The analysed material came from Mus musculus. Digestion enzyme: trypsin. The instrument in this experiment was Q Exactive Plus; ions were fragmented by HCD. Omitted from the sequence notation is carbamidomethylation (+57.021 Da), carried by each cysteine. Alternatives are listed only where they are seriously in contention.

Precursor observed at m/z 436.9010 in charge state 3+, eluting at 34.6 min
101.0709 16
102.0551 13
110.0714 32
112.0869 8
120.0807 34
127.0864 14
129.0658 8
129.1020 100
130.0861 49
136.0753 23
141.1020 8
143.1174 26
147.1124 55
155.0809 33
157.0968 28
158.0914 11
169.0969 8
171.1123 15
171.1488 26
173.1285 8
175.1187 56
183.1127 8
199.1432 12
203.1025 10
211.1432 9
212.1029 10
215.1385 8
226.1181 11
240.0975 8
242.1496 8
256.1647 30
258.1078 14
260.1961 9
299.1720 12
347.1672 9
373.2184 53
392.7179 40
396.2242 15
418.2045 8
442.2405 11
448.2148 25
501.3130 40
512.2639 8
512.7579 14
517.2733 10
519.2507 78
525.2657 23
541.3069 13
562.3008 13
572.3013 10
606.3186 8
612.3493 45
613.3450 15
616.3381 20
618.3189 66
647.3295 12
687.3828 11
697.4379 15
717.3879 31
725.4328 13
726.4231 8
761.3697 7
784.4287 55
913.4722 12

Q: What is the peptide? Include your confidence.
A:
#1 PGIQEPADKPTR [99%]

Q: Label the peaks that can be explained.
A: 101.0709 [Imm-Q], 102.0551 [Imm-E], 112.0869 [Imm-R-NH3], 127.0864 [a2], 155.0809 [b2], 158.0914 [y1-NH3], 175.1187 [y1], 299.1720 [int GIQ], 373.2184 [y3], 392.7179 [y7++], 396.2242 [b4], 501.3130 [y4], 512.2639 [y9-H2O++], 512.7579 [y9-NH3++], 517.2733 [b10++], 525.2657 [b5], 606.3186 [y11++], 616.3381 [y5], 687.3828 [y6], 784.4287 [y7], 913.4722 [y8]

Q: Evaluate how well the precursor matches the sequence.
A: Expected m/z 436.9017; deviation -1.7 ppm.

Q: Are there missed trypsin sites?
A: Missed sites: 0.

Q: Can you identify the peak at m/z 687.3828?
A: The ion y6 gives the peak at m/z 687.3828; it corresponds to the last 6 residues (ADKPTR), charge 1+.

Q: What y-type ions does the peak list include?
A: y1, y3, y4, y5, y6, y7, y8 and y11.